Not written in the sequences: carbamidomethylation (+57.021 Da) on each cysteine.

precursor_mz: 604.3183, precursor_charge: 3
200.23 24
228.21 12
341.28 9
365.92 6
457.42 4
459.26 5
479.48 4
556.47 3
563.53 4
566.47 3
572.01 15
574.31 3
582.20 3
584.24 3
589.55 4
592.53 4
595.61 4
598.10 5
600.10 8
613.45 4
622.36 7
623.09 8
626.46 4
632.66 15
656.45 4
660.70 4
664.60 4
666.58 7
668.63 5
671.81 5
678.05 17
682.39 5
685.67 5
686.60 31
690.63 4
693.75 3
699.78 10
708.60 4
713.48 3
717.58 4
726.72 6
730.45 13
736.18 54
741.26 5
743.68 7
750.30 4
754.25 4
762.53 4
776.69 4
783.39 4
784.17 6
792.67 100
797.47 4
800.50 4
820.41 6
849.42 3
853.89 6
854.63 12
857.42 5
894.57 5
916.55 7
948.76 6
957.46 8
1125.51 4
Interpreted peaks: [(730.45, "y6"), (916.55, "y8 +AD"), (572.01, "y10^2 +PE"), (622.36, "y11^2 +T"), (686.60, "y12^2 +Q"), (736.18, "y13^2 +V"), (792.67, "y14^2 +L"), (228.21, "b2 +NI"), (341.28, "b3 +L"), (200.23, "a2")]
Best match: NILVQTPEADSPQSRR [confident, 99%]
Modified residues: none
Chemical formula: C75H127N25O27
Precursor error: -0.1 ppm
Intensity explained: 49%
Protein: E3 ubiquitin-protein ligase TRIM9 isoform X1 (TRIM9, A0ABM5FC67)
Taxon: Pogona vitticeps
Measured neutral mass: 1809.933 Da

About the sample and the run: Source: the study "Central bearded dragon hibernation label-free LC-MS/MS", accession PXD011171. organism=Pogona vitticeps. The sample was digested using trypsin. The instrument used was Orbitrap Fusion Lumos. The fragment scans are low resolution (about ±0.5 m/z).